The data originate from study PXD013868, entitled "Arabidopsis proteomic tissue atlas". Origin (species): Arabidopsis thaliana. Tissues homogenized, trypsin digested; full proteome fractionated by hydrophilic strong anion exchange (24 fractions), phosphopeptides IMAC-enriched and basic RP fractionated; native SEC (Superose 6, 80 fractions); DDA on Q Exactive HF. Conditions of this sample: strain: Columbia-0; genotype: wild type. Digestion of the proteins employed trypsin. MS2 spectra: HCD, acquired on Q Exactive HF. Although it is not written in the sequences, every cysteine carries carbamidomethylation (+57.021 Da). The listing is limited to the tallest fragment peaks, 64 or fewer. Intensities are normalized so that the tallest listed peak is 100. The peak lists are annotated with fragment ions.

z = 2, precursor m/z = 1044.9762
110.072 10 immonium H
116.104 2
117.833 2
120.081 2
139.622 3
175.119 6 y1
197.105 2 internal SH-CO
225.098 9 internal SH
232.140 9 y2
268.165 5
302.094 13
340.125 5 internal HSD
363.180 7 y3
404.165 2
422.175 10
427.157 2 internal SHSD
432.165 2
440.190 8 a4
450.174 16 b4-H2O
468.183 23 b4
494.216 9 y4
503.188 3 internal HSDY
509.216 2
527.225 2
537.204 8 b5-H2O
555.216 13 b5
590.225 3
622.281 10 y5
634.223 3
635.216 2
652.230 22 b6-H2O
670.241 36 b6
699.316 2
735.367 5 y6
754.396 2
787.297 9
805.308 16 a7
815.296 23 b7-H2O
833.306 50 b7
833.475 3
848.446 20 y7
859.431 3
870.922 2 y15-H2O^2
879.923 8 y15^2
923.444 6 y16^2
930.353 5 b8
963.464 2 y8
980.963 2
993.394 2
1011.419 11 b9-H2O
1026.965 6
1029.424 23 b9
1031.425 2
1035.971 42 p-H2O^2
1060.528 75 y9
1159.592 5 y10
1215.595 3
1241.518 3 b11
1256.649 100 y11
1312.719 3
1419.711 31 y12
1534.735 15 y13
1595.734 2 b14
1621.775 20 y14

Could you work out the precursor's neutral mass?
From (m/z − 1.00728) × 2 we get 2087.938 Da.

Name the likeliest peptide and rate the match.
1. ENSHSDYPVPDLLQMMGR [0.99]

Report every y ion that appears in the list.
y1, y2, y3, y4, y5, y6, y7, y8, y9, y10, y11, y12, y13, y14, y15 and y16.

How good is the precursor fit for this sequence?
The theoretical m/z is 1044.9775, which gives an error of -1.3 ppm.

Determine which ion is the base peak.
The signal at m/z 1256.649 is annotated y11: the last 11 residues (PVPDLLQMMGR), charge 1+.